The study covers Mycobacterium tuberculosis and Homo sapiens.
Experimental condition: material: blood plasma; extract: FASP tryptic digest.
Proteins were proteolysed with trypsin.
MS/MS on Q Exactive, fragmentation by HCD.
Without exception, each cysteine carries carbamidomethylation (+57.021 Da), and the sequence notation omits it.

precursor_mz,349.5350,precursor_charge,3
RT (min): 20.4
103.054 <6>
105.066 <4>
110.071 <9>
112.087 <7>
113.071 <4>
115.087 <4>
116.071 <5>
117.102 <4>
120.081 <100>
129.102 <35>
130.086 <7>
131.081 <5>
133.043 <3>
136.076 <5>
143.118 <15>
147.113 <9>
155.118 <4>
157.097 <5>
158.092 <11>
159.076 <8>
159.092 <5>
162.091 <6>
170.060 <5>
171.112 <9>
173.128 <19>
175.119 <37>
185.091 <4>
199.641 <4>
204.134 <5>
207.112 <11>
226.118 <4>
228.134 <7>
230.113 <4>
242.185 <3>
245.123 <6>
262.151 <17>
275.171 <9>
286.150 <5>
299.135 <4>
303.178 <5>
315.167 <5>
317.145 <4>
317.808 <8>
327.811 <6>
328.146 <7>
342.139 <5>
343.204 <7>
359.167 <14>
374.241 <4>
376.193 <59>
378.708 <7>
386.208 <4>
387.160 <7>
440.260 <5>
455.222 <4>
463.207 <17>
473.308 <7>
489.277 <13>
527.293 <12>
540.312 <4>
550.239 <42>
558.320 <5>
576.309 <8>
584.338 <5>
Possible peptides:
#1 LKSAASLNSR, 98%
Modified residues: none | Monoisotopic mass: 1045.5880 Da | Mass error: -4.6 ppm | Matched intensity: 29% | Backbone bonds with an ion: 6 of 9 | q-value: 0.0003 | Protein match: Serine protease 1 (PRSS1, P00760) | Protein positions: 113-122 | Measured neutral mass: 1045.583 Da
Labelled peaks: 175.119 -> y1 | 262.151 -> y2 | 376.193 -> y3 | 489.277 -> y4 | 576.309 -> y5 | 242.185 -> b2 | 558.320 -> b6 | 158.092 -> y1-NH3 | 245.123 -> y2-NH3 | 359.167 -> y3-NH3 | 540.312 -> b6-H2O | 230.113 -> int SAA | 315.167 -> int SLN | 317.145 -> int SAAS | 112.087 -> R-NH3 immonium